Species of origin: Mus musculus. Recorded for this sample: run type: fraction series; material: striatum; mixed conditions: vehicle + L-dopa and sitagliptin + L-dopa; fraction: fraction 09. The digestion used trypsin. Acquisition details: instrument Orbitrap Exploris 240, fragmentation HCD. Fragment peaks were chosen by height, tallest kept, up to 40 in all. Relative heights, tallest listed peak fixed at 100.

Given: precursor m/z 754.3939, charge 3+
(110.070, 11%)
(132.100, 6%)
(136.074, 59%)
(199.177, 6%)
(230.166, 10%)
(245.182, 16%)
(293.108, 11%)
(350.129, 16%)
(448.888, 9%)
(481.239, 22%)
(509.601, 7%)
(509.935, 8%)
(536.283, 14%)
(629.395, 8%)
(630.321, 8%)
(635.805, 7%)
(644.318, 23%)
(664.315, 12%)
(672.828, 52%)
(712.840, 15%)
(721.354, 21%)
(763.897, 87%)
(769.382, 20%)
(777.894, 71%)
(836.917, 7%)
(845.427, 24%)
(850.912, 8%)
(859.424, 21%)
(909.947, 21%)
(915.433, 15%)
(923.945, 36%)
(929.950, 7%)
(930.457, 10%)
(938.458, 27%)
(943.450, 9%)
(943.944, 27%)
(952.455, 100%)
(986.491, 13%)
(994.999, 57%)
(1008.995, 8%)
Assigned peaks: 132.100 y1; 136.074 imm Y; 230.166 cleaved tag; 245.182 y2; 293.108 internal YE; 350.129 internal YEG; 536.283 b7²⁺; 629.395 b3; 635.805 b9-NH3²⁺; 644.318 b9²⁺; 664.315 b10-NH3²⁺; 672.828 b10²⁺; 712.840 b11-NH3²⁺; 721.354 b11²⁺; 769.382 b12-NH3²⁺; 777.894 b12²⁺; 850.912 b13-NH3²⁺; 859.424 b13²⁺; 915.433 b14-NH3²⁺; 923.945 b14²⁺; 943.450 b15-H2O²⁺; 943.944 b15-NH3²⁺; 952.455 b15²⁺; 1008.995 b16²⁺
Best hit: (tmt)-SRRESPESEGPIYEGLIL, 99%
Modifications: a TMT 6/10/11-plex tag on the N-terminus | Mass error: -13.4 ppm | Explained intensity: 64% | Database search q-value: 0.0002 | Protein's organism: Mus musculus